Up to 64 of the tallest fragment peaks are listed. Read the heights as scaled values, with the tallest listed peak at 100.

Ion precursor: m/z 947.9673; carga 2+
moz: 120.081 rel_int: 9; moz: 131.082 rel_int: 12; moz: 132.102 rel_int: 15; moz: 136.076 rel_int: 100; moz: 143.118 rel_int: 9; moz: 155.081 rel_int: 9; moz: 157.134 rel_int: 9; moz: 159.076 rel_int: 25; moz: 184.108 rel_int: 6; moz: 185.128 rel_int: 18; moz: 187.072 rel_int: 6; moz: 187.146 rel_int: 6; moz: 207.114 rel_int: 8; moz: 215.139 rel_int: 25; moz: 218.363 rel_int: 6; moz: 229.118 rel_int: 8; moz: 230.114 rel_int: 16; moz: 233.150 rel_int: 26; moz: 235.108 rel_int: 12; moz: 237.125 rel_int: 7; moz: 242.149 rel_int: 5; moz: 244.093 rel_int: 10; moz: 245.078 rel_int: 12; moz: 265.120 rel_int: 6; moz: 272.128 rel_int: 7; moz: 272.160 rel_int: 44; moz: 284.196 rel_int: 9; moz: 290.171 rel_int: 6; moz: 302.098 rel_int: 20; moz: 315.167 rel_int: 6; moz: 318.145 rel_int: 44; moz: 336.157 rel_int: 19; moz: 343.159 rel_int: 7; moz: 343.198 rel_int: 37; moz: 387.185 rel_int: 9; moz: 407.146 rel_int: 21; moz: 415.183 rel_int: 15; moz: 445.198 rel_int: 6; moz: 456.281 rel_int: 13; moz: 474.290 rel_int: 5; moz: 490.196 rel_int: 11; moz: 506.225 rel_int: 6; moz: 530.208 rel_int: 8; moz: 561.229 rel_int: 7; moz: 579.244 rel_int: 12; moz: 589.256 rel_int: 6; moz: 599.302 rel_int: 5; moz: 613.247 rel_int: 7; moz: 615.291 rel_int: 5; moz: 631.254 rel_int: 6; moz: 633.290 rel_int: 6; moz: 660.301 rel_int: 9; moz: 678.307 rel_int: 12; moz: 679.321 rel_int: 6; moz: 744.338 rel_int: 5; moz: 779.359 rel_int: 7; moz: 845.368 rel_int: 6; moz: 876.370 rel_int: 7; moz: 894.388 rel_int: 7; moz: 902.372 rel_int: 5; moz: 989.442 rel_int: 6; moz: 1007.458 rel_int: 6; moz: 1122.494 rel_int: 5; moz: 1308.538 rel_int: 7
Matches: {"ATYAGDVTDIDEGILAGTL": "99%"}
Mods: none
Share of listed intensity explained: 77%
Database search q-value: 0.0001
Termini: one end was not made by the enzyme
Matched peaks:
ion	m/z
y1	132.102
y2	233.150
y3	290.171
y5	474.290
b3	336.157
b6	579.244
b7	678.307
b8	779.359
b9	894.388
b10	1007.458
b11	1122.494
y2-H2O	215.139
y3-H2O	272.160
y4-H2O	343.198
y5-H2O	456.281
b2-H2O	155.081
b3-H2O	318.145
b6-H2O	561.229
b7-H2O	660.301
b9-H2O	876.370
GT-CO internal	131.082
LA-CO internal	157.134
GT internal	159.076
LA internal	185.128
EG internal	187.072
YA-CO internal	207.114
DI internal	229.118
AGT internal	230.114
YA internal	235.108
TY-CO internal	237.125
LAG internal	242.149
AGD internal	244.093
DE internal	245.078
TY internal	265.120
GIL internal	284.196
DEG internal	302.098
IDEG internal	415.183
Imm-Y	136.076

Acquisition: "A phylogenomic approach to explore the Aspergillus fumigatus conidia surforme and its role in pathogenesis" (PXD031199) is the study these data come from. Trypsin shaving of the conidial surface of four Aspergillus species (A. fumigatus, A. fischeri, A. oerlinghausenensis, A. lentulus) in resting and swollen (4 h germinated) conidia. The aim is to find surface proteins unique to A. fumigatus. Three biological replicates per species. Recorded for this sample: material: conidial surface peptides (trypsin shaving); medium: potato dextrose agar. Protein cleavage by trypsin. Spectra were acquired on Q Exactive HF.